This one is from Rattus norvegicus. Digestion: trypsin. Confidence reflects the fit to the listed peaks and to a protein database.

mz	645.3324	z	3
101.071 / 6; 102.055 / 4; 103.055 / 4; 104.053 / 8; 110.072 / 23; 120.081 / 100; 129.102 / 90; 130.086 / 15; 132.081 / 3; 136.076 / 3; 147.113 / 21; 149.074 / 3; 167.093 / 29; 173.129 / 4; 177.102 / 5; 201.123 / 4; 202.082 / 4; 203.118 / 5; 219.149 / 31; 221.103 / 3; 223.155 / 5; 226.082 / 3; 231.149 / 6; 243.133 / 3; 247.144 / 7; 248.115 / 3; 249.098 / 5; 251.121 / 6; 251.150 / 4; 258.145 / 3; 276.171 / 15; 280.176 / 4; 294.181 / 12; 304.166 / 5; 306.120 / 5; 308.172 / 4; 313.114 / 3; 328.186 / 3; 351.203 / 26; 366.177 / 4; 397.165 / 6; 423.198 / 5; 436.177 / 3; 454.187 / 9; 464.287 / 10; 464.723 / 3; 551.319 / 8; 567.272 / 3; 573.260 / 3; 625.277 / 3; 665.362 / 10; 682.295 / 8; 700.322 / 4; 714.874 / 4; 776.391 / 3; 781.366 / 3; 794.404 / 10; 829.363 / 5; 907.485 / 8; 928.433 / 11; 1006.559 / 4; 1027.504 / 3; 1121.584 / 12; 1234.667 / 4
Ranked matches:
1. (cam)-VFMQHIDVLENSLGFK - 45%
2. VFMQH(cam)IDVLENSLGFK - 40%
3. something unlisted - 15%
Positional isomers that this scan does not fully resolve.
Ions assigned (best match): 147.113 y1, 294.181 y2, 351.203 y3, 464.287 y4, 551.319 y5, 665.362 y6, 794.404 y7, 907.485 y8, 1006.559 y9, 1121.584 y10, 1234.667 y11, 304.166 b2, 700.322 b5, 928.433 b7, 464.723 b7²⁺, 1027.504 b8, 130.086 y1-NH3, 776.391 y7-H2O, 129.102 a1, 276.171 a2, 173.129 internal SL-CO, 201.123 internal SL, 202.082 internal NS, 223.155 internal HI-CO, 243.133 internal LE, 251.150 internal HI, 258.145 internal SLG, 328.186 internal IDV, 366.177 internal HID, 397.165 internal MQH, 101.071 imm Q, 102.055 imm E, 104.053 imm M, 110.072 imm H, 120.081 imm F